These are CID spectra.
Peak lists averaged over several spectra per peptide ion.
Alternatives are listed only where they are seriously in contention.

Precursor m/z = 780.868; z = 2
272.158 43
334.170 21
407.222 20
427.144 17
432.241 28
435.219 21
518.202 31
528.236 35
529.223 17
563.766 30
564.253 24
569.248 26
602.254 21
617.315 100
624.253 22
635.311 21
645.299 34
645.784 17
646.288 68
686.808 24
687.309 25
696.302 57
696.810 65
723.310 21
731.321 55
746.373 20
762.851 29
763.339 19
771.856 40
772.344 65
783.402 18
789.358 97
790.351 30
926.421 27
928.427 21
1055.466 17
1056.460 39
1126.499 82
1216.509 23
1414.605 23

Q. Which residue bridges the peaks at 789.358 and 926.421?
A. The difference is 137.063, which corresponds to histidine (H), residue mass 137.059.

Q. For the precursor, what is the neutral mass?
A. Neutral mass: 1559.721 Da; formula: (m/z − 1.00728) × 2.

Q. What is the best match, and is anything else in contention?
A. {"VATYAEHGDGQSPTK": "confident"}

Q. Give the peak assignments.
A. b3 (272.158); a4 (407.222); y4 (432.241); b4 (435.219); y10++ (528.236); y6 (617.315); y13-H2O++ (686.808); y13-H2O++ iso1 (687.309); y14++ (731.321); precursor-H2O++ (771.856); b7 (772.344); y8 (789.358); y8 iso1 (790.351); y9 (926.421); y10 (1055.466); y11 (1126.499); b12 (1216.509); b14 (1414.605)